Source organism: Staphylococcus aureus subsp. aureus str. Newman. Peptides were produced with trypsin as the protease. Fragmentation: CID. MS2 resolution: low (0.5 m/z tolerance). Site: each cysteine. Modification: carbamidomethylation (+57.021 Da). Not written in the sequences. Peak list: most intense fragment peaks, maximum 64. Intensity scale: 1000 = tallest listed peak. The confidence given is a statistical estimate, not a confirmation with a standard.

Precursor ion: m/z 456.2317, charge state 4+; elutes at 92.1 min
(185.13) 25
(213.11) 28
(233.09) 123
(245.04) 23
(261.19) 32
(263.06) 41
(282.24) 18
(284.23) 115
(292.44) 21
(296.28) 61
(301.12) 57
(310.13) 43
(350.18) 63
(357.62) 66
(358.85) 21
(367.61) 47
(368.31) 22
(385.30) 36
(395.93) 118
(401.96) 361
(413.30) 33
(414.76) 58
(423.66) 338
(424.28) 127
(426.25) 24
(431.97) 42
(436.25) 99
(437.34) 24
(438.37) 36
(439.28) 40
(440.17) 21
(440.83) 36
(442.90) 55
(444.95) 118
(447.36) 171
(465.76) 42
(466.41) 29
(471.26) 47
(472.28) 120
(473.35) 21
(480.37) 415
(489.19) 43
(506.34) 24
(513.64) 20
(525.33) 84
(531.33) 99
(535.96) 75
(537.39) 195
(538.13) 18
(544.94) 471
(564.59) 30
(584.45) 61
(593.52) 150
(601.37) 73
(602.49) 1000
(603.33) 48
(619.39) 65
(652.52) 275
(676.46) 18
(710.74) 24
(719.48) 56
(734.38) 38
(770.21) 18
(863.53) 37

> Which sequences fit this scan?
  IVATSFDEIFDGKDHK 0.99

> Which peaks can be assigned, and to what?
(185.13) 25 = unassigned
(213.11) 28 = b(2)
(233.09) 123 = unassigned
(245.04) 23 = unassigned
(261.19) 32 = unassigned
(263.06) 41 = unassigned
(282.24) 18 = unassigned
(284.23) 115 = y(2) or b(3)
(292.44) 21 = unassigned
(296.28) 61 = unassigned
(301.12) 57 = unassigned
(310.13) 43 = unassigned
(350.18) 63 = unassigned
(357.62) 66 = unassigned
(358.85) 21 = unassigned
(367.61) 47 = unassigned
(368.31) 22 = unassigned
(385.30) 36 = b(4)
(395.93) 118 = unassigned
(401.96) 361 = y(10)+++
(413.30) 33 = unassigned
(414.76) 58 = unassigned
(423.66) 338 = y(7)++ or b(8)-H2O++
(424.28) 127 = unassigned
(426.25) 24 = unassigned
(431.97) 42 = unassigned
(436.25) 99 = unassigned
(437.34) 24 = unassigned
(438.37) 36 = unassigned
(439.28) 40 = unassigned
(440.17) 21 = unassigned
(440.83) 36 = unassigned
(442.90) 55 = unassigned
(444.95) 118 = unassigned
(447.36) 171 = unassigned
(465.76) 42 = unassigned
(466.41) 29 = unassigned
(471.26) 47 = unassigned
(472.28) 120 = b(5)
(473.35) 21 = b(5) M+1
(480.37) 415 = y(8)++
(489.19) 43 = unassigned
(506.34) 24 = unassigned
(513.64) 20 = unassigned
(525.33) 84 = unassigned
(531.33) 99 = unassigned
(535.96) 75 = unassigned
(537.39) 195 = y(14)+++
(538.13) 18 = unassigned
(544.94) 471 = y(9)++
(564.59) 30 = unassigned
(584.45) 61 = y(5)
(593.52) 150 = y(10)-H2O++
(601.37) 73 = b(6)-H2O
(602.49) 1000 = y(10)++
(603.33) 48 = unassigned
(619.39) 65 = b(6)
(652.52) 275 = unassigned
(676.46) 18 = unassigned
(710.74) 24 = unassigned
(719.48) 56 = y(12)++
(734.38) 38 = b(7)
(770.21) 18 = unassigned
(863.53) 37 = b(8)

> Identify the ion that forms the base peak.
m/z 602.49 is due to y(10)++, that is, the last 10 residues (DEIFDGKDHK), charge 2+.